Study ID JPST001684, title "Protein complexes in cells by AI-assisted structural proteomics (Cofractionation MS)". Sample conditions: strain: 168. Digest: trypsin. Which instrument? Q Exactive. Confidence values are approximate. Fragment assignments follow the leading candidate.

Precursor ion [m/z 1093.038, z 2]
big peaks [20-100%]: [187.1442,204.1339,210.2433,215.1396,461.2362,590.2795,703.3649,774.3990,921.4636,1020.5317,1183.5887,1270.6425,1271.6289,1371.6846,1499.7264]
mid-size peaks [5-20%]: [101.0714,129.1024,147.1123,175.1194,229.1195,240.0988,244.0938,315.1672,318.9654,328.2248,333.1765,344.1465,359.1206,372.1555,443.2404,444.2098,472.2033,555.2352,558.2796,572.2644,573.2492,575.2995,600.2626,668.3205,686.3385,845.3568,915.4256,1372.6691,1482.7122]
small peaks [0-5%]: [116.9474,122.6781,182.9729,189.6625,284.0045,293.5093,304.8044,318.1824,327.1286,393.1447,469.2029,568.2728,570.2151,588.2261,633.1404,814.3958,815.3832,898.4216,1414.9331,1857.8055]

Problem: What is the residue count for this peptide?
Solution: It contains 19 residues.

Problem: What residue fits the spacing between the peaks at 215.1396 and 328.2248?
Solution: Peak-to-peak difference 113.0852; matches leucine or isoleucine (L/I), residue mass 113.0841.

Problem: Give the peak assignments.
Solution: 147.1123 [y1 +K] | 204.1339 [y2 +G] | 333.1765 [y3 +E] | 461.2362 [y4 +Q] | 590.2795 [y5 +E] | 703.3649 [y6 +I] | 774.3990 [y7 +A] | 921.4636 [y8 +F] | 1020.5317 [y9 +V] | 1183.5887 [y10 +Y] | 1270.6425 [y11 +S] | 1371.6846 [y12 +T] | 1499.7264 [y13 +Q] | 215.1396 [b2 +TL] | 328.2248 [b3 +L] | 558.2796 [b5 +DD] | 686.3385 [b6 +Q] | 814.3958 [b7 +Q] | 915.4256 [b8 +T] | 1482.7122 [b13] | 129.1024 [y1-H2O] | 315.1672 [y3-H2O] | 444.2098 [y4-NH3] | 572.2644 [y5-H2O] | 573.2492 [y5-NH3] | 668.3205 [b6-H2O] | 898.4216 [b8-NH3] | 187.1442 [a2] | 229.1195 [int(LD)] | 244.0938 [int(DQ)] | 318.1824 [int(VFA)] | 344.1465 [int(LDD)] | 359.1206 [int(DDQ)] | 472.2033 [int(LDDQ)] | 101.0714 [immonium Q]

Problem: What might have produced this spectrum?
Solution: TLLDDQQTSYVFAIEQEGK - 99%

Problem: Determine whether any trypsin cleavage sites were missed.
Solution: None present.

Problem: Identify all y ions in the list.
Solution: y1, y2, y3, y4, y5, y6, y7, y8, y9, y10, y11, y12 and y13.